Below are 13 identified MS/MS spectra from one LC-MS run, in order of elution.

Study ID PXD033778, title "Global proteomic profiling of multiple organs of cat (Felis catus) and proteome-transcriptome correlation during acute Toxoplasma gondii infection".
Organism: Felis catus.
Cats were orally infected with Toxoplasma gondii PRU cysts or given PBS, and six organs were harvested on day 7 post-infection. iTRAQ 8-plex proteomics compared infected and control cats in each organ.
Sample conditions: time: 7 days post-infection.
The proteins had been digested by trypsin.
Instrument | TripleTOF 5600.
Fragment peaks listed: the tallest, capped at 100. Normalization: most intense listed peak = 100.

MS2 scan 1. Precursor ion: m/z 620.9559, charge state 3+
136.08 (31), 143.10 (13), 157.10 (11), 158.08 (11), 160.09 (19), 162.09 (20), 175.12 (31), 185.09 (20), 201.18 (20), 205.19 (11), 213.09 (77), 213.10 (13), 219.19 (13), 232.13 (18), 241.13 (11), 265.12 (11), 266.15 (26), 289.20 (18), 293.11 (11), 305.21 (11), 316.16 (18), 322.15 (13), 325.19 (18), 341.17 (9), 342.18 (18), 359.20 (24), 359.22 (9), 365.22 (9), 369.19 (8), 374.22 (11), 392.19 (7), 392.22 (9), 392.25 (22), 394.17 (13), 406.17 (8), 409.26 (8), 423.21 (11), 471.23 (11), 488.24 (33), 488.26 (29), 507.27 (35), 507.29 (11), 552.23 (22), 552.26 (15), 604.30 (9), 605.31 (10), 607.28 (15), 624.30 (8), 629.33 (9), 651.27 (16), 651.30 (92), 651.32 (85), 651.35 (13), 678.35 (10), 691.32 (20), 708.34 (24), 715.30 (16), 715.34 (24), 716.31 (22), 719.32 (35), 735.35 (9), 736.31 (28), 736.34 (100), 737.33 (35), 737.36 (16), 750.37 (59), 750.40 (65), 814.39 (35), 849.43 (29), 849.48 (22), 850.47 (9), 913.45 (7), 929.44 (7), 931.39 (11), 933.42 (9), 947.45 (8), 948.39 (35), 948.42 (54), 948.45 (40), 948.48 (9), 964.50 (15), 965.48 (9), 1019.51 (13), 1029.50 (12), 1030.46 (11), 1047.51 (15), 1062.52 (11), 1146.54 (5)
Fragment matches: 175.12: y(1), 715.30: y(5), 814.39: y(6), 913.45: y(7), 392.25: b(1), 507.27: b(2), 736.34: b(4), 948.42: b(6), 1047.51: b(7), 1146.54: b(8), 406.17: y(3)-NH3, 750.37: y(6)-CH4SO, 604.30: b(3)-H2O, 719.32: b(4)-NH3, 931.39: b(6)-NH3, 1029.50: b(7)-H2O, 1030.46: b(7)-NH3, 136.08: imm. Y, 305.21: whole tag
Leading candidate: (itraq8)-SDDNPDVVYETM(ox)R
Confidence: 99%

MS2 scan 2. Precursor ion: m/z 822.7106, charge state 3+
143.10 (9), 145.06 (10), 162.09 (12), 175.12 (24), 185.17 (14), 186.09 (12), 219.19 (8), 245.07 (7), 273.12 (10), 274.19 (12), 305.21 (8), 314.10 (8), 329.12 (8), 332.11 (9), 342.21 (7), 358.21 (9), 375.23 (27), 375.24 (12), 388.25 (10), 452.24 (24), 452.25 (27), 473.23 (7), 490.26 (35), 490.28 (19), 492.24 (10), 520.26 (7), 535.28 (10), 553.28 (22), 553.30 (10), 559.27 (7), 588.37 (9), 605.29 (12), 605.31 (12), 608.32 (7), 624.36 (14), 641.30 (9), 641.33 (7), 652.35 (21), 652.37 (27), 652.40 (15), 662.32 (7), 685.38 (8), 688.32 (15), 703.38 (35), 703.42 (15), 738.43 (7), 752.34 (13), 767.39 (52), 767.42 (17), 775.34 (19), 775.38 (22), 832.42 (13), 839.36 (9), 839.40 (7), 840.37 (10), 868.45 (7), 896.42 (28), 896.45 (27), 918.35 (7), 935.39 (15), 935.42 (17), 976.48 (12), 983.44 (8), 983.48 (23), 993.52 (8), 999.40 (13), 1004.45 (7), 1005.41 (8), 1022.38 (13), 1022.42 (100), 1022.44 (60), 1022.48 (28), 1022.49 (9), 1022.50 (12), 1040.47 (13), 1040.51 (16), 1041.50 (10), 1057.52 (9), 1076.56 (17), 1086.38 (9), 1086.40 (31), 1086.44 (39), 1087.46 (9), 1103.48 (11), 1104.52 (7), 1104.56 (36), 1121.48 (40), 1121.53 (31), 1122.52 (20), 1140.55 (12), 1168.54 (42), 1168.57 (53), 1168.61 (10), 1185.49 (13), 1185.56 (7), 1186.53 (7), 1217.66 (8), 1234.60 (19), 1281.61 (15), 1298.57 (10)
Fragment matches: 175.12: y(1), 274.19: y(2), 375.23: y(3), 490.26: y(4), 605.29: y(5), 752.34: y(6), 839.36: y(7), 999.40: y(8), 1086.44: y(9), 1185.49: y(10), 1298.57: y(11), 452.25: b(1), 553.30: b(2), 652.37: b(3), 767.39: b(4), 896.42: b(5), 983.48: b(6), 1040.47: b(7), 1168.54: b(8), 1281.61: b(9), 358.21: y(3)-NH3, 473.23: y(4)-NH3, 688.32: y(6)-CH4SO, 935.39: y(8)-CH4SO, 1022.42: y(9)-CH4SO, 1121.48: y(10)-CH4SO, 535.28: b(2)-H2O, 976.48: b(7)-CH4SO, 1022.48: b(7)-H2O, 624.36: a(3), 1140.55: a(8), 273.12: internal SGQ
Leading candidate: (itraq8)-M(ox)TVDESGQLVSC(cam)SM(ox)DDTVR
Confidence: 99%

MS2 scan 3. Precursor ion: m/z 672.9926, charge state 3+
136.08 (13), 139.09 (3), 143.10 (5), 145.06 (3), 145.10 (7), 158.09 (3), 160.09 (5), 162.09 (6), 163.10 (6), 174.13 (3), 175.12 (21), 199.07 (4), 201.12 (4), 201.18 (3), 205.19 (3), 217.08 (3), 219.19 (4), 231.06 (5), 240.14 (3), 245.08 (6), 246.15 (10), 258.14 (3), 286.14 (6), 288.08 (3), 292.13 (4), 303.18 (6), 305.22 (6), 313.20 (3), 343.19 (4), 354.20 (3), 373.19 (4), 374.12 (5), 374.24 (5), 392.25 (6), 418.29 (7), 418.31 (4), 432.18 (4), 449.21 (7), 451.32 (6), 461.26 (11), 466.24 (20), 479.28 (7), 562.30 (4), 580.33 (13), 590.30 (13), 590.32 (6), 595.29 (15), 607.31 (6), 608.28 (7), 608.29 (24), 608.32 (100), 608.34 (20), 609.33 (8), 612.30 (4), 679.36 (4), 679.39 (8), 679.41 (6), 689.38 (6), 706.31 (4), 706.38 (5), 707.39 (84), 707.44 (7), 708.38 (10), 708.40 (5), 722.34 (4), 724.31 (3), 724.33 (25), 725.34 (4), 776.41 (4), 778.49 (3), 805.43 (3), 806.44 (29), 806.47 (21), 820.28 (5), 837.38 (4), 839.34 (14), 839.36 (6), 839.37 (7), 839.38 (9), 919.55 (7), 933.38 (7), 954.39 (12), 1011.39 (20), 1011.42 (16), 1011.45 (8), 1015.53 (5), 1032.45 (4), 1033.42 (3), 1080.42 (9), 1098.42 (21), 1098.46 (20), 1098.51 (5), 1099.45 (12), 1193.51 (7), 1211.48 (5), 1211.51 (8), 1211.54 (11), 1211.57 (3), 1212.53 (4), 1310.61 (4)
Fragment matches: 175.12: y(1), 303.18: y(2), 466.24: y(3), 595.29: y(4), 724.33: y(5), 839.36: y(6), 954.39: y(7), 1011.42: y(8), 1098.42: y(9), 1211.51: y(10), 1310.61: y(11), 392.25: b(1), 479.28: b(2), 608.32: b(3), 707.39: b(4), 806.44: b(5), 919.55: b(6), 158.09: y(1)-NH3, 449.21: y(3)-NH3, 706.31: y(5)-H2O, 1080.42: y(9)-H2O, 1193.51: y(10)-H2O, 461.26: b(2)-H2O, 590.32: b(3)-H2O, 689.38: b(4)-H2O, 580.33: a(3), 679.39: a(4), 231.06: internal DD, 245.08: internal DE, 288.08: internal GDD, 374.12: internal DEE, 136.08: imm. Y
Leading candidate: (itraq8)-SSEVVLSGDDEEYQR
Confidence: 99%

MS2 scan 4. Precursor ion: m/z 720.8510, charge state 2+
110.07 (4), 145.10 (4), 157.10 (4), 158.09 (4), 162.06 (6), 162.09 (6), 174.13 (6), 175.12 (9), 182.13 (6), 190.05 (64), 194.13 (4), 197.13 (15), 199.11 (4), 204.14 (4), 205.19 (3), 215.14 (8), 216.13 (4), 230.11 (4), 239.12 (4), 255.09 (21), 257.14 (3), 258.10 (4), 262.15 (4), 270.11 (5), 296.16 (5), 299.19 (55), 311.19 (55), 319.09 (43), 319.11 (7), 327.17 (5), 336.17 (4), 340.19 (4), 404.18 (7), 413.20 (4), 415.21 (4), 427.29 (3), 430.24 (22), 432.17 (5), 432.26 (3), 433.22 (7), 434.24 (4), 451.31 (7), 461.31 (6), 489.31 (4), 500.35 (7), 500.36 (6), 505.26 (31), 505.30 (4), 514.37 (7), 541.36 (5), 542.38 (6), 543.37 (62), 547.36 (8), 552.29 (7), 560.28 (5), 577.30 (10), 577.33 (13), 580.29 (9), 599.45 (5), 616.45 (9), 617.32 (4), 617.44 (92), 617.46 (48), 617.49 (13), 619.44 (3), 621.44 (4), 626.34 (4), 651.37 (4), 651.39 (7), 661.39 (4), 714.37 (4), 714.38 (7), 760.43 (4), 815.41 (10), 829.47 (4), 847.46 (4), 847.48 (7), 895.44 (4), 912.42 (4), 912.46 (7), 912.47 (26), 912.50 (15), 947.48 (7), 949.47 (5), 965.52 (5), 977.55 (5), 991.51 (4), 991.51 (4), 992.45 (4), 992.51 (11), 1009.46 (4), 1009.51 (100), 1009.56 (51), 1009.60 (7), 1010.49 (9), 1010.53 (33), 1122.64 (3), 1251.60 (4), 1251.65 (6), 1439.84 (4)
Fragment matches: 175.12: y(1), 262.15: y(2), 430.24: y(4), 714.37: y(6), 815.41: y(7), 912.47: y(8), 1009.51: y(9), 505.26: y(9)++, 1251.65: y(11), 626.34: y(11)++, 190.05: b(1), 319.09: b(2), 432.17: b(3), 560.28: y(5)-NH3, 895.44: y(8)-NH3, 991.51: y(9)-H2O, 992.51: y(9)-NH3, 617.32: y(11)-H2O++, 255.09: b(2)-CH4SO, 162.06: a(1), 404.18: a(3), 296.16: internal PPT, 336.17: internal PTH, 340.19: internal EIP, 433.22: internal PPTH, 110.07: imm. H
Leading candidate: (ac)-M(ox)EIPPTHFPASR
Confidence: 99%

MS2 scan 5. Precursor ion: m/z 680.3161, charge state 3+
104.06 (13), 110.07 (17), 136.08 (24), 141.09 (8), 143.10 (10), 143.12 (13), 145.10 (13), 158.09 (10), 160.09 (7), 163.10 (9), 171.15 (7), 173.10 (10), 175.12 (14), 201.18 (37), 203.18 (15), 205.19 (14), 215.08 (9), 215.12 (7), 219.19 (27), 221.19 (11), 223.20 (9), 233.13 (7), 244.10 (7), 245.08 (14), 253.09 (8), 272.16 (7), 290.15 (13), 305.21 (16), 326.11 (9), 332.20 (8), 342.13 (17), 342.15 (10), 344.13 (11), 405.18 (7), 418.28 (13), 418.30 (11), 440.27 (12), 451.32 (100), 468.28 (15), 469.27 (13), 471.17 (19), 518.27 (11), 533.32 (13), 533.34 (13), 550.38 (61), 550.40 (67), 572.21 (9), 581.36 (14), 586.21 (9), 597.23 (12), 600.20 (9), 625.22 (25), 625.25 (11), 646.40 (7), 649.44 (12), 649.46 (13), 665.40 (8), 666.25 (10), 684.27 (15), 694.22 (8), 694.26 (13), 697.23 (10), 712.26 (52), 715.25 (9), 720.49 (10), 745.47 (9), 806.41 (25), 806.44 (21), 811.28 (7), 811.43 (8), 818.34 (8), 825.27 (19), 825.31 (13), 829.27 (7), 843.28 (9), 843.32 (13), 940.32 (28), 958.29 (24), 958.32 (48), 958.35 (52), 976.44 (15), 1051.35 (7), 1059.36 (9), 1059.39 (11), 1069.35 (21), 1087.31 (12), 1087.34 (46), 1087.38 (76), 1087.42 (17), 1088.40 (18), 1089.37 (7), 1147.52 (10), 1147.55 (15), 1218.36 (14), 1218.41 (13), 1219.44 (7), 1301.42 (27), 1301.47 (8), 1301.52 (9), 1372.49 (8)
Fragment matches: 451.32: y(1), 550.40: y(2), 649.46: y(3), 720.49: y(4), 245.08: b(2), 625.22: b(5), 712.26: b(6), 843.28: b(7), 958.32: b(8), 1087.38: b(9), 1218.41: b(10), 468.28: y(6)-NH3++, 825.27: b(7)-H2O, 940.32: b(8)-H2O, 1069.35: b(9)-H2O, 1301.42: b(11)-H2O, 1372.49: b(12)-H2O, 597.23: a(5), 272.16: internal TAV, 104.06: imm. M, 110.07: imm. H
Leading candidate: (ac)-SDQDHSMDEMTAVVK(itraq8)
Confidence: 99%

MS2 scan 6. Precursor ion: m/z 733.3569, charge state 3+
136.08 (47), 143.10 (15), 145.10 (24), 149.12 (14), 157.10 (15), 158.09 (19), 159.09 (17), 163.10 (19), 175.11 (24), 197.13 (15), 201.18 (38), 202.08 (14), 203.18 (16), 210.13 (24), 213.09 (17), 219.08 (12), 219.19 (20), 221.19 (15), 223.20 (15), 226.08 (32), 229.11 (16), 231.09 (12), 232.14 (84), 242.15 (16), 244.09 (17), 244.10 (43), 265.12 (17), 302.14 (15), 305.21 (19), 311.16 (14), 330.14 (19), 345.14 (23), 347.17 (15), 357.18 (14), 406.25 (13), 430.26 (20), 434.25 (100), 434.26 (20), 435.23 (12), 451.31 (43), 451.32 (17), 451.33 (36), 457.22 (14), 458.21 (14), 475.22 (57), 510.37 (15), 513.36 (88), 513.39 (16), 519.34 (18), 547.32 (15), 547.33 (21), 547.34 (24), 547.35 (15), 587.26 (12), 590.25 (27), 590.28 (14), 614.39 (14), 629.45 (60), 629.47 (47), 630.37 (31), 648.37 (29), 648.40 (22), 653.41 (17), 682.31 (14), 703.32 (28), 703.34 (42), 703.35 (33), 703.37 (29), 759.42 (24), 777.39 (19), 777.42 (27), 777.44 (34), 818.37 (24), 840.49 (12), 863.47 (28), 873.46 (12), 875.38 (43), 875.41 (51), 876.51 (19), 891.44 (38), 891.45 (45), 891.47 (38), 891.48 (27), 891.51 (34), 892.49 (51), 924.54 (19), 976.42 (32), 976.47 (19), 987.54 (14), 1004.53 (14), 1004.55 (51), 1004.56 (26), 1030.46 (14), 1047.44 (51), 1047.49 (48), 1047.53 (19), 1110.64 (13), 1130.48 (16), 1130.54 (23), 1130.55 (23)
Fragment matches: 232.14: y(2), 347.17: y(3), 475.22: y(4), 590.25: y(5), 703.34: y(6), 818.37: y(7), 875.38: y(8), 976.42: y(9), 1047.49: y(10), 434.25: b(1), 547.34: b(2), 648.40: b(3), 777.42: b(4), 891.48: b(5), 1004.55: b(6), 158.09: y(1)-NH3, 330.14: y(3)-NH3, 457.22: y(4)-H2O, 229.11: y(4)-H2O++, 1030.46: y(10)-NH3, 630.37: b(3)-H2O, 759.42: b(4)-H2O, 873.46: b(5)-H2O, 987.54: b(6)-NH3, 519.34: a(2), 357.18: internal ENL, 305.21: whole tag
Leading candidate: (itraq8)-EITENLM(ox)ATGDLDQDGR
Confidence: 99%

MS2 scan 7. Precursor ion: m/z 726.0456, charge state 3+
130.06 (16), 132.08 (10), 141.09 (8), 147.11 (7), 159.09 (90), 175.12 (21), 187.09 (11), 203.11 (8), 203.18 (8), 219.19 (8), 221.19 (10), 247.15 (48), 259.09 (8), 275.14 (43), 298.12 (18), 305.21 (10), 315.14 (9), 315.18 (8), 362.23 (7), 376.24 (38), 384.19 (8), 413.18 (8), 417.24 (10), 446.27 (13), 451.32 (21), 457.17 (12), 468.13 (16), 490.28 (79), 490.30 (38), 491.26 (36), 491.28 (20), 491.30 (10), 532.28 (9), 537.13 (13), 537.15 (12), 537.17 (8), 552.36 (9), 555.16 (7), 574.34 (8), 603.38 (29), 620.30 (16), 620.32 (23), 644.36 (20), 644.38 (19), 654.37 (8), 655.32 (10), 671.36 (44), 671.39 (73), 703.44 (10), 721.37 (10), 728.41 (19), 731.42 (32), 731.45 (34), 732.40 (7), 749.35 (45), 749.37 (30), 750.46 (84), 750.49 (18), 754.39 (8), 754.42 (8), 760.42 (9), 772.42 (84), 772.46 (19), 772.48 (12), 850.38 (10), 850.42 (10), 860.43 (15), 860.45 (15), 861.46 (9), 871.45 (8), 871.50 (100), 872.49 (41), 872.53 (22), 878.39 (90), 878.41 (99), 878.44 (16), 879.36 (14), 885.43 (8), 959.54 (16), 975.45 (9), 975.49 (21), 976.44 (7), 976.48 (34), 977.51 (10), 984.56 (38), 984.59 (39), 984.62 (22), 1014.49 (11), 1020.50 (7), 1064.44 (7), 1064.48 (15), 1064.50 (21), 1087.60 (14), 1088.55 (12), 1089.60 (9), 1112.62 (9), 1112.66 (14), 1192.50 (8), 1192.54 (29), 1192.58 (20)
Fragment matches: 175.12: y(1), 446.27: y(4), 574.34: y(5), 671.39: y(6), 772.42: y(7), 871.50: y(8), 984.59: y(9), 1112.66: y(10), 376.24: b(1), 491.28: b(2), 620.32: b(3), 749.37: b(4), 878.41: b(5), 1064.48: b(6), 1192.54: b(7), 654.37: y(6)-NH3, 754.42: y(7)-H2O, 721.37: a(4), 159.09: imm. W, 305.21: whole tag
Leading candidate: (itraq8)-ADEEEWQIVTPQTGLR
Confidence: 99%

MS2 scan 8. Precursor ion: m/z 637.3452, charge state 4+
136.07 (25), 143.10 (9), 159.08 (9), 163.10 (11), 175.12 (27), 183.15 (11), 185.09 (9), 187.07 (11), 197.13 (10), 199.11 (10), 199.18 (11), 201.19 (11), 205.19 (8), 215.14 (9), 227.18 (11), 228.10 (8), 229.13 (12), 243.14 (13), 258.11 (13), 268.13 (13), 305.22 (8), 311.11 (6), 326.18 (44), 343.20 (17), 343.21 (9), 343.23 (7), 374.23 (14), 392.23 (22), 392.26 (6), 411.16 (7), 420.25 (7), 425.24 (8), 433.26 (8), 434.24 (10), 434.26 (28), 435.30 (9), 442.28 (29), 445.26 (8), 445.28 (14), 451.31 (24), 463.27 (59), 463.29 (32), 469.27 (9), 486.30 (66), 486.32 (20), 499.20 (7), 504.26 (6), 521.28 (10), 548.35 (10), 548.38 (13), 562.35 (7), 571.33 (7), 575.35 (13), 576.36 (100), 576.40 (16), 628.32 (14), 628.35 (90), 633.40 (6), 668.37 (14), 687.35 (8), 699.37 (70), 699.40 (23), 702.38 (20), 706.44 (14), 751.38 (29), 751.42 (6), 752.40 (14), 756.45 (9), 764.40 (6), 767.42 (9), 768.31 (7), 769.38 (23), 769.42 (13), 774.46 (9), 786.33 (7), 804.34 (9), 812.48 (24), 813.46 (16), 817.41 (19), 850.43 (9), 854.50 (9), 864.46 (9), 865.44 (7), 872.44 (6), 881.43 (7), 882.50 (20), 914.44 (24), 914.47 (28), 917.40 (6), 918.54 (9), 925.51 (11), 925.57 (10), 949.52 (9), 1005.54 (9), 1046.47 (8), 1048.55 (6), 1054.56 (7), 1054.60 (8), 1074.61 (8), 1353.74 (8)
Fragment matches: 175.12: y(1), 343.21: y(3), 442.28: y(4), 571.33: y(5), 628.35: y(6), 699.37: y(7), 812.48: y(8), 1054.60: y(10), 1353.74: y(13), 463.27: b(2), 576.36: b(3), 774.46: b(5), 918.54: b(7), 1005.54: b(8), 229.13: y(2)-NH3, 326.18: y(3)-NH3, 668.37: y(13)-H2O++, 445.28: b(2)-H2O, 756.45: b(5)-H2O, 258.11: internal AGE, 305.22: whole tag
Leading candidate: (itraq8)-SALPTSGSSTGELELLAGEVPAR
Confidence: 99%

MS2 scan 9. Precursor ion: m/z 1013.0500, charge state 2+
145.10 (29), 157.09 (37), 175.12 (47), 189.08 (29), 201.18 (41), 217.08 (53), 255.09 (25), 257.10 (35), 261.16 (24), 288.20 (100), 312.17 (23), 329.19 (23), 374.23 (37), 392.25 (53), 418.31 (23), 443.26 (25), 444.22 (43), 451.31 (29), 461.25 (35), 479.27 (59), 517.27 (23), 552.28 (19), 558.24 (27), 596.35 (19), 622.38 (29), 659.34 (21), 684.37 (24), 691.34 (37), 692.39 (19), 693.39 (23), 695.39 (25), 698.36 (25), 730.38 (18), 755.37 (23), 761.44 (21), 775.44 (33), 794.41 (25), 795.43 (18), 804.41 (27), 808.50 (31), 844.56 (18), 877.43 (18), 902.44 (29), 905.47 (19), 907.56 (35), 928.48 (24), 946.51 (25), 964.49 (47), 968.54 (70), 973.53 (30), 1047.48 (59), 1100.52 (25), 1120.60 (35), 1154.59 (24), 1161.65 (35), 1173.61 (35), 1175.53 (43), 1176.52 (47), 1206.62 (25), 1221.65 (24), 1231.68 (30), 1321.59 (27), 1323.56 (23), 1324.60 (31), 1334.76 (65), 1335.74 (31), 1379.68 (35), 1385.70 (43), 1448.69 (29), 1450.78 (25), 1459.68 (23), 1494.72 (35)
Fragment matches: 175.12: y(1), 288.20: y(2), 794.41: y(6), 1120.60: y(10), 1221.65: y(11), 392.25: b(1), 691.34: b(4), 905.47: b(6), 1231.68: b(10), 946.51: y(8)-H2O, 552.28: y(10)-NH3++, 659.34: y(12)-NH3++
Leading candidate: (itraq8)-SSPDLTGVVAVYEDLR
Confidence: 90%

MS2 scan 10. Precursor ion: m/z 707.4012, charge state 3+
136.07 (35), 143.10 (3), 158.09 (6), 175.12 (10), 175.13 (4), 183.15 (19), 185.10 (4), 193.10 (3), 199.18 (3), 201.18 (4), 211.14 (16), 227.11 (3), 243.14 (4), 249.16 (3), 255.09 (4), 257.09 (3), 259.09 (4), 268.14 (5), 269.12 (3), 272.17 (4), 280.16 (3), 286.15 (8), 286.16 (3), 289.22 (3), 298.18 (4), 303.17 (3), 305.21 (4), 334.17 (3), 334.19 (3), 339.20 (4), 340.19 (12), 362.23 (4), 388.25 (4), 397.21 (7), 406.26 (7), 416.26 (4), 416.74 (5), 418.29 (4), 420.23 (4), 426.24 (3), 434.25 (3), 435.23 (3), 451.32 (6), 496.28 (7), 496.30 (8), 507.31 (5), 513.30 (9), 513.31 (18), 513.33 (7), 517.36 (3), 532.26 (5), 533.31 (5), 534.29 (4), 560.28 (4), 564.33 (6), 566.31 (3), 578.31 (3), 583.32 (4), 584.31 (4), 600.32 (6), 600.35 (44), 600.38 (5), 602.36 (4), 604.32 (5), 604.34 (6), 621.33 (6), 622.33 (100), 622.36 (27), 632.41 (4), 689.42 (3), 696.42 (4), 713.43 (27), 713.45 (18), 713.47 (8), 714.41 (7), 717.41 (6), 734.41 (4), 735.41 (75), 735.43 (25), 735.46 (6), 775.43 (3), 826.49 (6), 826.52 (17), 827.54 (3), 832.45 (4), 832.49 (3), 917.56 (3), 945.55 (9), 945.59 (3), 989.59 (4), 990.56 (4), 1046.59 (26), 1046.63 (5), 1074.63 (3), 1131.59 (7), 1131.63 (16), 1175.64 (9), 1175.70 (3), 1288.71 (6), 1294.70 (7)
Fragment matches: 175.12: y(1), 416.26: y(3), 513.31: y(4), 600.35: y(5), 713.43: y(6), 826.52: y(7), 989.59: y(8), 1046.59: y(9), 1175.64: y(10), 1288.71: y(11), 406.26: b(1), 507.31: b(2), 622.33: b(3), 735.41: b(4), 945.55: b(6), 1131.63: b(8), 1294.70: b(9), 286.15: y(2)-NH3, 496.28: y(4)-NH3, 583.32: y(5)-NH3, 696.42: y(6)-NH3, 604.32: b(3)-H2O, 717.41: b(4)-H2O, 917.56: a(6), 183.15: internal IP-CO, 211.14: internal IP, 280.16: internal LSP-H2O, 298.18: internal LSP, 339.20: internal PIQ, 426.24: internal SPIQ, 136.07: imm. Y, 305.21: whole tag
Leading candidate: (itraq8)-TTDIPLEGYLLSPIQR
Confidence: 99%

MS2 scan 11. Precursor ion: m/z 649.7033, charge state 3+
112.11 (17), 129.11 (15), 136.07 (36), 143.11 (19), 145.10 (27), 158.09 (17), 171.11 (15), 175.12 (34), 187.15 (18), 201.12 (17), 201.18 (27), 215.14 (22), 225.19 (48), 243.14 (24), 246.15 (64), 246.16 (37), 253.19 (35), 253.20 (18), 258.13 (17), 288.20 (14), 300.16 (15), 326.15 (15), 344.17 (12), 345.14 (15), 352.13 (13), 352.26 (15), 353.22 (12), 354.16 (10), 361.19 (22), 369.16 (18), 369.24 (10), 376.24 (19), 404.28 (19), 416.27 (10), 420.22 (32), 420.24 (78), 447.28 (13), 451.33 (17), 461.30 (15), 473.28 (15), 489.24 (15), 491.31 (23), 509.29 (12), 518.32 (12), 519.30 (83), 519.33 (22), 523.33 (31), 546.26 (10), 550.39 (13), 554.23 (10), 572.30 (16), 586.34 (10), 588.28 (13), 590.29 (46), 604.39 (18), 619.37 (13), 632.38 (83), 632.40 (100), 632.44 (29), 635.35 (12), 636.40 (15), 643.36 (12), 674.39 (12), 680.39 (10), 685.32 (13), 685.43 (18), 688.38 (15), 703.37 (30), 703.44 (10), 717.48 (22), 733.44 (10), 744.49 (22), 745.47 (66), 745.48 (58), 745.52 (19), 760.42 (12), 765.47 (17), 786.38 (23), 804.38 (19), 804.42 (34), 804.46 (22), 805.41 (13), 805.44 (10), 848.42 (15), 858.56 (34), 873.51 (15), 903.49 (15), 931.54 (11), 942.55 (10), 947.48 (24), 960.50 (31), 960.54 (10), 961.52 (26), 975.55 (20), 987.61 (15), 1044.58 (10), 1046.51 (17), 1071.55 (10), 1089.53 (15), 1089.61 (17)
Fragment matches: 175.12: y(1), 361.19: y(3), 489.24: y(4), 590.29: y(5), 703.37: y(6), 804.42: y(7), 903.49: y(8), 960.50: y(9), 420.24: b(1), 519.30: b(2), 632.40: b(3), 745.48: b(4), 858.56: b(5), 987.61: b(6), 1071.55: y(10)-H2O, 491.31: a(2), 604.39: a(3), 717.48: a(4), 300.16: internal LEG
Leading candidate: (itraq8)-DVLLLEGVTLTQDAR
Confidence: 99%

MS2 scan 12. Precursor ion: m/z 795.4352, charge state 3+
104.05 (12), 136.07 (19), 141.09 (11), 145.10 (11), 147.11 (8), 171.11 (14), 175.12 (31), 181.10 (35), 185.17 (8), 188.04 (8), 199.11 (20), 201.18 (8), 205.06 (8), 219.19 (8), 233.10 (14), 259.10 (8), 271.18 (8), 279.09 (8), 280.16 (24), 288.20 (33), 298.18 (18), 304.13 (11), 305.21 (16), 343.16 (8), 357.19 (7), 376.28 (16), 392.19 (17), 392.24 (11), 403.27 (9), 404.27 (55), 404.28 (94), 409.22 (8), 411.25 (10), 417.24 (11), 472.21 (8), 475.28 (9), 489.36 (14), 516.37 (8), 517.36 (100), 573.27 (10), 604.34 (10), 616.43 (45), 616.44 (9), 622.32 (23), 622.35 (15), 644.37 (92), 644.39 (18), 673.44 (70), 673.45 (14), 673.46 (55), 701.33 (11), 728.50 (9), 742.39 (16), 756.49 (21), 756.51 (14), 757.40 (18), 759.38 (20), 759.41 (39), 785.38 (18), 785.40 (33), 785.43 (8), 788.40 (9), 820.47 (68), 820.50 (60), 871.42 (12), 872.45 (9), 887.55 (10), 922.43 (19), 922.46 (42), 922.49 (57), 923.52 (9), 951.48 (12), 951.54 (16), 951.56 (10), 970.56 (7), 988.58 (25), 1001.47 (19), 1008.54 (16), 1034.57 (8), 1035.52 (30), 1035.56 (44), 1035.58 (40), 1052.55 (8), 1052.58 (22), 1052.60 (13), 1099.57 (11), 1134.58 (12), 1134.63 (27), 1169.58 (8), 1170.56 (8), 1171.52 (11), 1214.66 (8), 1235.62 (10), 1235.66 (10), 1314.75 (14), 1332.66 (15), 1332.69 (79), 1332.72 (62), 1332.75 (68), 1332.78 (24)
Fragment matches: 175.12: y(1), 288.20: y(2), 417.24: y(3), 644.37: y(5), 759.41: y(6), 922.46: y(7), 1035.56: y(8), 1134.63: y(9), 1235.66: y(10), 1332.72: y(11), 404.28: b(1), 517.36: b(2), 616.43: b(3), 673.45: b(4), 820.50: b(5), 951.54: b(6), 1052.58: b(7), 271.18: y(2)-NH3, 756.49: b(5)-CH4SO, 988.58: b(7)-CH4SO, 1034.57: b(7)-H2O, 376.28: a(1), 489.36: a(2), 298.18: internal PTV, 343.16: internal DVQ, 104.05: imm. M, 136.07: imm. Y
Leading candidate: (itraq8)-VIVGM(ox)MTPTVLYDVQELR
Confidence: 98%

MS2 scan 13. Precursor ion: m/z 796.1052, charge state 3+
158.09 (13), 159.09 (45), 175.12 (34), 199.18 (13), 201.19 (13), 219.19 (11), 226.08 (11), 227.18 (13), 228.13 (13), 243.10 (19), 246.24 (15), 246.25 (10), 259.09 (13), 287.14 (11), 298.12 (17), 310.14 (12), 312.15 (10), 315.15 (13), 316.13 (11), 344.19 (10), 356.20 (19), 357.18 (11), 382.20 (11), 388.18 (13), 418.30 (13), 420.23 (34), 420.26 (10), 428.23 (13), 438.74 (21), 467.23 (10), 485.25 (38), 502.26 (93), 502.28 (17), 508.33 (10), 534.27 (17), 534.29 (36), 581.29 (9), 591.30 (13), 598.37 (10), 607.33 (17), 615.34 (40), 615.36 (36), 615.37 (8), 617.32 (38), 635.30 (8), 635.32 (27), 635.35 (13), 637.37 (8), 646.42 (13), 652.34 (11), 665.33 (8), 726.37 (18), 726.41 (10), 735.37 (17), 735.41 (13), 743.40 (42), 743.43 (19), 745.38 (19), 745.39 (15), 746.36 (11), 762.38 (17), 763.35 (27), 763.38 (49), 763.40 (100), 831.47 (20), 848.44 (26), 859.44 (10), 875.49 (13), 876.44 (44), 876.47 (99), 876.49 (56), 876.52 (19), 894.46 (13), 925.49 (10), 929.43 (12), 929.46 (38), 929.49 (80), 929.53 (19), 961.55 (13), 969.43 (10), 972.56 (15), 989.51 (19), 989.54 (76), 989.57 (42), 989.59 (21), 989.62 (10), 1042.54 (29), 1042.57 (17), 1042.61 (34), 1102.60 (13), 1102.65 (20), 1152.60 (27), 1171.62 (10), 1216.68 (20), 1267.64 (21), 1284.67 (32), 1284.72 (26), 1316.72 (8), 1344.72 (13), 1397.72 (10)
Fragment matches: 175.12: y(1), 502.26: y(4), 615.36: y(5), 743.40: y(6), 929.49: y(7), 1042.57: y(8), 1284.67: y(10), 876.49: y(14)++, 534.29: b(2), 635.32: b(3), 763.40: b(4), 876.47: b(5), 989.54: b(6), 1102.65: b(7), 1216.68: b(8), 1344.72: b(9), 388.18: y(3)-NH3, 726.37: y(6)-NH3, 1152.60: y(9)-H2O, 1267.64: y(10)-NH3, 617.32: b(3)-H2O, 745.38: b(4)-H2O, 746.36: b(4)-NH3, 859.44: b(5)-NH3, 607.33: a(3), 315.15: internal WQ, 428.23: internal QLW, 159.09: imm. W
Leading candidate: (itraq8)-DNTQLLINQLWQLPTER
Confidence: 99%